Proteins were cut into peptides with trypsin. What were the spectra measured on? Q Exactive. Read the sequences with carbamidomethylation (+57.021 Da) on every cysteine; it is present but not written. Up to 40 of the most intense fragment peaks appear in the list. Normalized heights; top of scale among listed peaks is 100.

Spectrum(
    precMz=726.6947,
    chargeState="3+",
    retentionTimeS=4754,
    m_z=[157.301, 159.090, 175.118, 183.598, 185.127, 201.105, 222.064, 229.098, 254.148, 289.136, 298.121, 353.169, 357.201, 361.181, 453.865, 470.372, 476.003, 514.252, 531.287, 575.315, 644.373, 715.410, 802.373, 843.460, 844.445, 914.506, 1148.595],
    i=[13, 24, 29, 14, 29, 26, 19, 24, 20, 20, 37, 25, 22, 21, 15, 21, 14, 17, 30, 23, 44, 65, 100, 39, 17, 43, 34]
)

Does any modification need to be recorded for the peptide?
Modifications to report: none.

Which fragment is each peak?
y1 (175.12), y3 (361.18), y5 (531.29), y6 (644.37), y7 (715.41), y8 (843.46), y9 (914.51), y11 (1148.60), b6 (802.37), y5-NH3 (514.25), AL internal (185.13), PM-CO internal (201.11), PM internal (229.10), immonium W (159.09)

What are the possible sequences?
RWETTQPMSFAQALAVGER
Reliability: almost certain

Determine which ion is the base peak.
Ion: b6. m/z: 802.373. Corresponds to the first 6 residues (RWETTQ), charge 1+.

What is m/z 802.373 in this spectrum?
The ion b6 accounts for m/z 802.373: the first 6 residues (RWETTQ), charge 1+.

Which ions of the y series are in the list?
y1, y3, y5, y6, y7, y8, y9 and y11.

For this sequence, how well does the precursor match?
That is an error of -3.0 ppm, since the calculated m/z is 726.6969.